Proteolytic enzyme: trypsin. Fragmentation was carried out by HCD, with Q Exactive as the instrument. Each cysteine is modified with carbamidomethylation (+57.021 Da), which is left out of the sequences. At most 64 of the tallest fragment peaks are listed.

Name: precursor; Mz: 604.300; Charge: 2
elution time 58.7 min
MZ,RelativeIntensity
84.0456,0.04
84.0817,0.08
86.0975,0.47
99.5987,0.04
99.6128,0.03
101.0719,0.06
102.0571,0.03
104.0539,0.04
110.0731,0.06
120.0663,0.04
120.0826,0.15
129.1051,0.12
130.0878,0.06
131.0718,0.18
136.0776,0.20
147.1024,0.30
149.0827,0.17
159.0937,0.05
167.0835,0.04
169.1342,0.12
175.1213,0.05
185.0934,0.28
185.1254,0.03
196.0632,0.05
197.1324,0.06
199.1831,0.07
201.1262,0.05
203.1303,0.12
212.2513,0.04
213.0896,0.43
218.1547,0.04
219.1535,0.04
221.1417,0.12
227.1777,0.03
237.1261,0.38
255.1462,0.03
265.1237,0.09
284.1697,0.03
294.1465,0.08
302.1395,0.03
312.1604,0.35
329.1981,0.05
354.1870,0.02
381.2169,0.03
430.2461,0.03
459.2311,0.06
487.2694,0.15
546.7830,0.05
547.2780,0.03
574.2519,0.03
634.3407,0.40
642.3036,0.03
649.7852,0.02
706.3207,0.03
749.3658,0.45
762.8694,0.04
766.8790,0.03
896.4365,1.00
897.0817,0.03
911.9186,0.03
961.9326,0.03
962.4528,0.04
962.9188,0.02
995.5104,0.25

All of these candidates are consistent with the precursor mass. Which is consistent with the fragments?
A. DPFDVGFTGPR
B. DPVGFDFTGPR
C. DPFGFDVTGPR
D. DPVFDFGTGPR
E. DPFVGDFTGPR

Option D, DPVFDFGTGPR.

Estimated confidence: 0.99
Interpreted peaks:
mz,ion
175.1213,y1
329.1981,y3
430.2461,y4
487.2694,y5
634.3407,y6
749.3658,y7
896.4365,y8
995.5104,y9
546.7830,y10^2+
213.0896,b2
312.1604,b3
459.2311,b4
574.2519,b5
255.1462,y2-NH3
294.1465,b3-H2O
185.0934,a2
169.1342,PV-CO internal
197.1324,PV internal
120.0826,immonium F